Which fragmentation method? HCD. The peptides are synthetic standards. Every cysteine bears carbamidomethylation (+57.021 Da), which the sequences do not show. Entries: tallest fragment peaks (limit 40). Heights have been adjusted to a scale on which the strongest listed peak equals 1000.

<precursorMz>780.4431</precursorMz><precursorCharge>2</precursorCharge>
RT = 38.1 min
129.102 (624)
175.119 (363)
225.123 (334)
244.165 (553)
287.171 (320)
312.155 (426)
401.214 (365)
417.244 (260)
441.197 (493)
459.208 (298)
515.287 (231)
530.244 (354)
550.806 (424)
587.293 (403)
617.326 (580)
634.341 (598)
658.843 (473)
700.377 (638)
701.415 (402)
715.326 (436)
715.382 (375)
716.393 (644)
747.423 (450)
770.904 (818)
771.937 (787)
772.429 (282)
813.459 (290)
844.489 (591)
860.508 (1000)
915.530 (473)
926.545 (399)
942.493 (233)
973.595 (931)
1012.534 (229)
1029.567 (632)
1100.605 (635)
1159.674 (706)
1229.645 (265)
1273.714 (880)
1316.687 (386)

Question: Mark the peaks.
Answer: [(244.165, "y2"), (634.341, "y6"), (747.423, "y7"), (860.508, "y8"), (973.595, "y9"), (1159.674, "y10"), (1273.714, "y11"), (701.415, "y12^2"), (287.171, "b3"), (401.214, "b4"), (587.293, "b5"), (700.377, "b6"), (813.459, "b7"), (926.545, "b8"), (129.102, "y1-18")]

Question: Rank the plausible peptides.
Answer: TGKNWILISTTTPK, probability 99%

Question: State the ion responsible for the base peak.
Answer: m/z 860.508 = y8; the last 8 residues (LISTTTPK), charge 1+.

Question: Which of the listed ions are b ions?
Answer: b3, b4, b5, b6, b7 and b8.